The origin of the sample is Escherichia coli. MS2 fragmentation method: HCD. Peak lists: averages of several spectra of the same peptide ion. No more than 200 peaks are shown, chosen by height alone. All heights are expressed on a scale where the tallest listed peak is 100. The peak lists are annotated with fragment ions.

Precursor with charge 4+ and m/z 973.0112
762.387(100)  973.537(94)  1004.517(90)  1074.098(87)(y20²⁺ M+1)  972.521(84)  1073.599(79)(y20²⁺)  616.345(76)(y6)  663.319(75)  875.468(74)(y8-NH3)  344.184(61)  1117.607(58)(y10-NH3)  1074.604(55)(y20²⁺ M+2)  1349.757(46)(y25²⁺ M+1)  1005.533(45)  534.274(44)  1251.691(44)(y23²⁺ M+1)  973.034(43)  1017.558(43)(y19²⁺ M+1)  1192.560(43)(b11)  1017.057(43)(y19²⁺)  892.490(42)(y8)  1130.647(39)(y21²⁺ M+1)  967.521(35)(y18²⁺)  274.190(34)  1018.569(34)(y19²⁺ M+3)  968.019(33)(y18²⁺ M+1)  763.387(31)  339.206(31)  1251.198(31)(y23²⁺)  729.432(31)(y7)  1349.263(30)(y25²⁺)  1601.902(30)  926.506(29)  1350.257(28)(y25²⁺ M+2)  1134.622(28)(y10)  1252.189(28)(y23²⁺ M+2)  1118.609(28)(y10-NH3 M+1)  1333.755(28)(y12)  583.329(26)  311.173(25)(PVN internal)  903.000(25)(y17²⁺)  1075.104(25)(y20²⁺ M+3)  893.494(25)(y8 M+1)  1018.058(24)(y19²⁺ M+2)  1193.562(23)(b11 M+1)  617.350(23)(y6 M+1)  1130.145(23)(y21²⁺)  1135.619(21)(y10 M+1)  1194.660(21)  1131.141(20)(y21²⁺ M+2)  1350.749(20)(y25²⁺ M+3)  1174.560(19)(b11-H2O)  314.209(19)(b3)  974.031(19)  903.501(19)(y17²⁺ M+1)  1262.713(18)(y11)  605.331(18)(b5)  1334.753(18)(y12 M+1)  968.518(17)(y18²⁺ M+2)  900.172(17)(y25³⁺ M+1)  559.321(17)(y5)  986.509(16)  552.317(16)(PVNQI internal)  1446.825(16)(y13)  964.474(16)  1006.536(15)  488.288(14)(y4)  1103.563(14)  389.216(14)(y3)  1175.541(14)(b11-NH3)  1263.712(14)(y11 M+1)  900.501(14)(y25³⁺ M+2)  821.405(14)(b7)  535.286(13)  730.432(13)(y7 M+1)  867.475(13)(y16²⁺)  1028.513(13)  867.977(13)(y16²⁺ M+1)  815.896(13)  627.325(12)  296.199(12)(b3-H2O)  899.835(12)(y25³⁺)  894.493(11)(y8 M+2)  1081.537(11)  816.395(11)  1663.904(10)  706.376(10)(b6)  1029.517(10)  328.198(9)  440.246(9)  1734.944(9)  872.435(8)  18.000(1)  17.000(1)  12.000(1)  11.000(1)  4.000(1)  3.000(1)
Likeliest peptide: LVTYQTDAN(deam)GQPVNQILVEAATDIAKELYLGAVVDR
Confidence: 99%
Mods: deamidation on N9 | Molecular formula: C172H278N44O58 | Theoretical neutral mass: 3888.0157 Da | Matched intensity: 62% | Protein: Succinate--CoA ligase [ADP-forming] subunit beta (sucC, P0A836)